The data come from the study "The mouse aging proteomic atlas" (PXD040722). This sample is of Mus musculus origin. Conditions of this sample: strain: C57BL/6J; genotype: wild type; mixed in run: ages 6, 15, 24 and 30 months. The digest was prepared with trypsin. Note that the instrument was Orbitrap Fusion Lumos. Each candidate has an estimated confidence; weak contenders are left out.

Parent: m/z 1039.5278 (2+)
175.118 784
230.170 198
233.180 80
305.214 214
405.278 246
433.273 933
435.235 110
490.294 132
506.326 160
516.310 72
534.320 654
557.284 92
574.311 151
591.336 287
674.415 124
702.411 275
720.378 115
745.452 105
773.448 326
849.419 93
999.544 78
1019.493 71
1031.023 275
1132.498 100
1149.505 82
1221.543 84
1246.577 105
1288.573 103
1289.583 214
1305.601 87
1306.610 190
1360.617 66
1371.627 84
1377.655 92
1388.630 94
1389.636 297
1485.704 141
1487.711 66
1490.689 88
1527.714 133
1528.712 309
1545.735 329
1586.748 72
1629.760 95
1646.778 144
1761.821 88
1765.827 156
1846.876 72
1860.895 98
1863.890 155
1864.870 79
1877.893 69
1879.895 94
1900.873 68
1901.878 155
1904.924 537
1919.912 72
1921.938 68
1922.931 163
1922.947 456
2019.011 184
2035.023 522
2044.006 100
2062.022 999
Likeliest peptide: [TMTpro]-QTPAAPETEEEPYRR (secure, 99%)
Modified residues: a TMTpro tag on the N-terminus
Theoretical neutral mass: 2077.0401 Da
Share of listed intensity explained: 42%
Cleavages seen: 9 of 14
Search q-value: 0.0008
Neutral mass: 2077.041 Da
Explained peaks:
175.118 784 y1
230.170 198 unassigned
233.180 80 unassigned
305.214 214 tag ion
405.278 246 a1
433.273 933 b1
435.235 110 unassigned
490.294 132 unassigned
506.326 160 a2
516.310 72 b2-18
534.320 654 b2
557.284 92 unassigned
574.311 151 y4-17
591.336 287 y4
674.415 124 a4
702.411 275 b4
720.378 115 y5
745.452 105 a5
773.448 326 b5
849.419 93 y6
999.544 78 b7
1019.493 71 unassigned
1031.023 275 parent-17^2
1132.498 100 unassigned
1149.505 82 unassigned
1221.543 84 unassigned
1246.577 105 unassigned
1288.573 103 y10-17
1289.583 214 unassigned
1305.601 87 y10
1306.610 190 unassigned
1360.617 66 unassigned
1371.627 84 unassigned
1377.655 92 unassigned
1388.630 94 unassigned
1389.636 297 unassigned
1485.704 141 unassigned
1487.711 66 b11
1490.689 88 unassigned
1527.714 133 y13-17
1528.712 309 unassigned
1545.735 329 unassigned
1586.748 72 unassigned
1629.760 95 unassigned
1646.778 144 unassigned
1761.821 88 unassigned
1765.827 156 unassigned
1846.876 72 unassigned
1860.895 98 unassigned
1863.890 155 unassigned
1864.870 79 unassigned
1877.893 69 unassigned
1879.895 94 unassigned
1900.873 68 unassigned
1901.878 155 unassigned
1904.924 537 unassigned
1919.912 72 unassigned
1921.938 68 unassigned
1922.931 163 unassigned
1922.947 456 unassigned
2019.011 184 unassigned
2035.023 522 unassigned
2044.006 100 unassigned
2062.022 999 unassigned